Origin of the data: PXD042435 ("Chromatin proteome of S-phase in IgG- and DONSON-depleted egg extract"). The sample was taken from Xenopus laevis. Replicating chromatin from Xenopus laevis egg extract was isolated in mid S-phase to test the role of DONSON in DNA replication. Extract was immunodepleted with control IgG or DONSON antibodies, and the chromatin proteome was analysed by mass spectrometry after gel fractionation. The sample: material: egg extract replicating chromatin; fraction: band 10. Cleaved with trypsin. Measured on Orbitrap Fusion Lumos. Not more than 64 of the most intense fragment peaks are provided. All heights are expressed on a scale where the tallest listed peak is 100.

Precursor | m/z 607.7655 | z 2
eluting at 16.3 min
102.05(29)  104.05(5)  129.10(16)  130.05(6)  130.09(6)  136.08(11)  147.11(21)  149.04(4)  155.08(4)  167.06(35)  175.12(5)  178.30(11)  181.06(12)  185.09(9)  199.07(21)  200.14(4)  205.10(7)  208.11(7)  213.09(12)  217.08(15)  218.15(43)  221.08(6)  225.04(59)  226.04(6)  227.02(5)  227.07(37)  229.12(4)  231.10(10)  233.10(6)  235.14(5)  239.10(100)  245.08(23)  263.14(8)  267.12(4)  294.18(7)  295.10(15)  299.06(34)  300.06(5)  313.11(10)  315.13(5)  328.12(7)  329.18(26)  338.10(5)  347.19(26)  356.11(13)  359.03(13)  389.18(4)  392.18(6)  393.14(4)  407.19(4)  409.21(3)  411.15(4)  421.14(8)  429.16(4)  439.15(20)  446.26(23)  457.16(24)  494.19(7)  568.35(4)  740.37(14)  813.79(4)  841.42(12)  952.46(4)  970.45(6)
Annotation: {"147.11": "y1", "218.15": "y2", "347.19": "y3", "446.26": "y4", "740.37": "y6", "841.42": "y7", "970.45": "y8", "245.08": "b2", "129.10": "y1-H2O", "130.09": "y1-NH3", "200.14": "y2-H2O", "329.18": "y3-H2O", "227.07": "b2-H2O", "356.11": "b3-H2O", "457.16": "b4-H2O", "102.05": "a1", "217.08": "a2", "392.18": "int YVE", "104.05": "imm. M", "136.08": "imm. Y"}
Top hit: EDETMYVEAK
Estimated probability: 0.99
Lower-ranked matches: none
Mods: none
Elemental formula: C51H79N11O21S
Calculated monoisotopic mass: 1213.5173 Da
Precursor mass error: -0.7 ppm
Bond coverage: 7 of 9
Residues whose order the peaks leave open: E1-D2, M5-Y6